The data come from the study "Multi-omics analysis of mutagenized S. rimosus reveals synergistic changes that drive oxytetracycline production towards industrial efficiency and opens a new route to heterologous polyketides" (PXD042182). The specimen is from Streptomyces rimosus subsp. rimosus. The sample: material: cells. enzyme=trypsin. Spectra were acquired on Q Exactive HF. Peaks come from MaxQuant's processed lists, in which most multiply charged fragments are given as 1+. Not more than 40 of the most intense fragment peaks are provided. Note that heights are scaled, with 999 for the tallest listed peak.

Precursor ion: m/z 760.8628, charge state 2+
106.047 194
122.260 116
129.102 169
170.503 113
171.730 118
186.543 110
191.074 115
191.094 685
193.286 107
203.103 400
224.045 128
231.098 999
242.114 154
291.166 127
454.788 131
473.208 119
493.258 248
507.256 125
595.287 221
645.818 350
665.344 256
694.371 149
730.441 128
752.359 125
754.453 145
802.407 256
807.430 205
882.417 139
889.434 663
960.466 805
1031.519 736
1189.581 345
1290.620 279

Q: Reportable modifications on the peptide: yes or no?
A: Negative.

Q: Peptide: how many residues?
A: Length: 16 residues.

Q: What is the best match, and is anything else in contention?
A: TETSAAASHTATTGSK
Certainty: confident, 99%
Close rivals: -

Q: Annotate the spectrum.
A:
y1-18 129.102
a2 203.103
b2 231.098
y3 291.166
y5 493.258
y11-18(2+) 507.256
y13(2+) 595.287
y14(2+) 645.818
y7 665.344
precursor-17(2+) 752.359
y8 802.407
y9 889.434
y10 960.466
y11 1031.519
y13 1189.581
y14 1290.620

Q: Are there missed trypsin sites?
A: No missed cleavages.